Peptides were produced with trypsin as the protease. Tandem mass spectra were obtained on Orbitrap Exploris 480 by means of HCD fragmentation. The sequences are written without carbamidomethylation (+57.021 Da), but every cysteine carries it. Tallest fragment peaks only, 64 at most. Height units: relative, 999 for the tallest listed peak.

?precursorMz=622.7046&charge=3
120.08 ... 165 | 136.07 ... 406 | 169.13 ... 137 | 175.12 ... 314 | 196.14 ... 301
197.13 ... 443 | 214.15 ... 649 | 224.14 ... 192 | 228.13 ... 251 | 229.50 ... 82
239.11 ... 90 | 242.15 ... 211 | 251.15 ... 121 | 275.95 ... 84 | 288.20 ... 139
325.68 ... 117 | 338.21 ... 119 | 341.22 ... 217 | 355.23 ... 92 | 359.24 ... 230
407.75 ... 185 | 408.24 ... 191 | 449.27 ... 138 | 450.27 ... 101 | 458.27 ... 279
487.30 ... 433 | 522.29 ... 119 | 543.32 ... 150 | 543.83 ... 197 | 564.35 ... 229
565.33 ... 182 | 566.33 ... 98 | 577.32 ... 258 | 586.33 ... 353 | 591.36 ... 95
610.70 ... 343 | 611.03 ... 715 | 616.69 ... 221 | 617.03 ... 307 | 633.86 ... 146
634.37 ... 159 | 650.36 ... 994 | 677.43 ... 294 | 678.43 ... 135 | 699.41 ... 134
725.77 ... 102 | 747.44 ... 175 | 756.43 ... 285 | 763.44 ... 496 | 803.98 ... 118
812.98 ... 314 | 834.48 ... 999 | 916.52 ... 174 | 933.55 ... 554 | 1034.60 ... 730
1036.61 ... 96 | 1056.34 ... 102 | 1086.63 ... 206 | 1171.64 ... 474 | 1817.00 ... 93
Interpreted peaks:
136.07: imm(Y)
175.12: y1
214.15: a2
224.14: b2-H2O
228.13: internal LN
239.11: internal HT
242.15: b2
251.15: internal LH
288.20: y2
325.68: y5++
338.21: b3-NH3
341.22: internal LLN
355.23: b3
359.24: y3
407.75: b7-H2O++
408.24: b7-NH3++
458.27: b8-H2O++
487.30: y4
543.32: b10-H2O++
543.83: b10-H2O++ M+1
564.35: b5-H2O
565.33: b5-NH3
577.32: y10-H2O++
586.33: y10++
616.69: precursor-H2O+++
617.03: precursor-NH3+++
633.86: y11-H2O++
634.37: y11-H2O++ M+1
650.36: y5
677.43: b6-H2O
699.41: y12++
747.44: y13-H2O++
756.43: y13++
763.44: y6
803.98: y14-H2O++
812.98: y14++
834.48: y7
916.52: b8-NH3
933.55: b8
1034.60: y9
1086.63: b10-NH3
1171.64: y10
Sequence: QLLNLLHTVALYQAIR (99%)
PTMs: none; Formula: C86H144N24O22; Intensity explained: 79%; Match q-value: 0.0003